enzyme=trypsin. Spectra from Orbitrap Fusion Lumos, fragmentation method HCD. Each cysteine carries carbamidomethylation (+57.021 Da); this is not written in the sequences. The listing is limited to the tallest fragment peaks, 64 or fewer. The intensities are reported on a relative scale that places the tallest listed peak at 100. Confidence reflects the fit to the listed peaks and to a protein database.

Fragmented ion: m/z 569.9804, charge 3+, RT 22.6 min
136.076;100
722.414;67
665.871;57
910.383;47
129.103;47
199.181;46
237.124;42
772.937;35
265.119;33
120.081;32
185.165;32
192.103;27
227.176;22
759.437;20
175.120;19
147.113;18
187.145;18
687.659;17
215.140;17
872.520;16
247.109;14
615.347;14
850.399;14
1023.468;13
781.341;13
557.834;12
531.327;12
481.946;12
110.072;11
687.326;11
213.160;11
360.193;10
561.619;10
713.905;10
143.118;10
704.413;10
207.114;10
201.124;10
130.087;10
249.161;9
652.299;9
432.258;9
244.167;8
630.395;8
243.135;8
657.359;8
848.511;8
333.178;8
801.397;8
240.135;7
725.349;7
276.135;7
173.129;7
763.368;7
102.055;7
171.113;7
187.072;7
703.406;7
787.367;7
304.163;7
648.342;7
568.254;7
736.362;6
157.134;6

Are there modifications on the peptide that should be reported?
Modifications to report: none.

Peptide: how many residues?
Residue count: 14.

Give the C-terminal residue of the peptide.
Arginine [R].

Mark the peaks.
175.12 = y1, 304.16 = y2, 432.26 = y3, 531.33 = y4, 630.40 = y5, 759.44 = y6, 872.52 = y7, 557.83 = y9(2+), 615.35 = y10(2+), 665.87 = y11(2+), 722.41 = y12(2+), 481.95 = y12(3+), 772.94 = y13(2+), 265.12 = b2, 657.36 = y11-17(2+), 713.91 = y12-17(2+), 247.11 = b2-18, 360.19 = b3-18, 237.12 = a2, 187.15 = int(TI-28), 215.14 = int(TI), 243.14 = int(IE), 102.06 = immonium E, 136.08 = immonium Y

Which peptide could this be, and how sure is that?
YTITDNKIEVVKER
Certainty: 0.99